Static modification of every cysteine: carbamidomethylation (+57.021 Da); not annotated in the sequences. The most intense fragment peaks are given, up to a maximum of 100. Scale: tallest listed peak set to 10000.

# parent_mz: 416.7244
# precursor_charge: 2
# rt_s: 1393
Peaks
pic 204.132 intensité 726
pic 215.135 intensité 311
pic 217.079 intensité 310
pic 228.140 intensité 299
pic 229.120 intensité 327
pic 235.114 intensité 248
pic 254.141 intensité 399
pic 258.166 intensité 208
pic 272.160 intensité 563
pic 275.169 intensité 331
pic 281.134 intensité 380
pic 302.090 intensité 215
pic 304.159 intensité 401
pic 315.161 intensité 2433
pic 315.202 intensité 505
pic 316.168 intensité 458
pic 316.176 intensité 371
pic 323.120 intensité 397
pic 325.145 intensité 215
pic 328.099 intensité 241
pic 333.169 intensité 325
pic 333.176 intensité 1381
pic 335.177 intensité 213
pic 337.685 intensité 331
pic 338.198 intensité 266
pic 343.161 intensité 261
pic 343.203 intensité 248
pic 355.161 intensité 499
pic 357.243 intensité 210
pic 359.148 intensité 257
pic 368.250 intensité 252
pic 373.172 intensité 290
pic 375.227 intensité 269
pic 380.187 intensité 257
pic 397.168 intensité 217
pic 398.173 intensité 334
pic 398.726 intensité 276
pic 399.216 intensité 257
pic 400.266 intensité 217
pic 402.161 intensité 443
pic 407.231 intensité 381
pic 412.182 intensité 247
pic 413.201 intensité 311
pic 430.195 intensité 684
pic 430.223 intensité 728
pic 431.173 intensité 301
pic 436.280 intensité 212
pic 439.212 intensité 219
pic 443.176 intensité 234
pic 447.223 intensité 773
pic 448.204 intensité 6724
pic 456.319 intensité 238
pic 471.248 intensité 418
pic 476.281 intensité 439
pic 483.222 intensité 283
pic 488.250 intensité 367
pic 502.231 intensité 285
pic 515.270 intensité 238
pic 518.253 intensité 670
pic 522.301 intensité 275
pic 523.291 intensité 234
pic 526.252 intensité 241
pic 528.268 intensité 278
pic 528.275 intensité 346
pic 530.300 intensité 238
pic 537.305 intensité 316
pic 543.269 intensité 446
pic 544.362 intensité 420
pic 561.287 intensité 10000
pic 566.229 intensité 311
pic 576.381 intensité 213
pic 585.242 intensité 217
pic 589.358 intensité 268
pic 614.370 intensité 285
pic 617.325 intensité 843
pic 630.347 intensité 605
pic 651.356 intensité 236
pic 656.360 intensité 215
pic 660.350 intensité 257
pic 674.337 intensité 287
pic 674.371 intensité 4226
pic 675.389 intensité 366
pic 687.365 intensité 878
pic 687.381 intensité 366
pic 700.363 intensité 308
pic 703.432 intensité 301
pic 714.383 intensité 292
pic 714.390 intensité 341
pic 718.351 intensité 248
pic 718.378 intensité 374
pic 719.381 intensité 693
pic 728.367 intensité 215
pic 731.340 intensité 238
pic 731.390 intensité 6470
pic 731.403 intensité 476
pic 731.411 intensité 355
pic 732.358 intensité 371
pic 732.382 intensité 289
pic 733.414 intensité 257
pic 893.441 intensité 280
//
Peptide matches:
1. TGLIDEGK	0.99
Chemical formula: C35H61N9O14
Calculated mass: 831.4338 Da
Precursor error: +0.5 ppm
Share of listed intensity explained: 54%
Bond coverage: 6 of 7
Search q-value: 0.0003
Protein's organism: Candidatus Lokiarchaeum
Precursor neutral mass: 831.434 Da
Stretches of unproven order: G7-K8
Explained peaks:
204.132  y_2
333.176  y_3
448.204  y_4
561.287  y_5
674.371  y_6
337.685  y_6++
731.390  y_7
272.160  b_3
315.161  y_3-H2O
430.195  y_4-H2O
431.173  y_4-NH3
656.360  y_6-H2O
229.120  int(ID)

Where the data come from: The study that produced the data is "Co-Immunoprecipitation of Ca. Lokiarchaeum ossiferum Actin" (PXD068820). The biological material was derived from Candidatus Lokiarchaeum ossiferum. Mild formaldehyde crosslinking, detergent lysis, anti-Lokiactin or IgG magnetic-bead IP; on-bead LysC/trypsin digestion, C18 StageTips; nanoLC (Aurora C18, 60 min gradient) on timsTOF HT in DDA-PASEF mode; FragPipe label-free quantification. The sample: material: formaldehyde-crosslinked cell lysate; treatment: IgG beads (control); extract: immunoprecipitation, on-bead digest. Peptides were produced with trypsin as the protease. The mass spectrometer was timsTOF HT.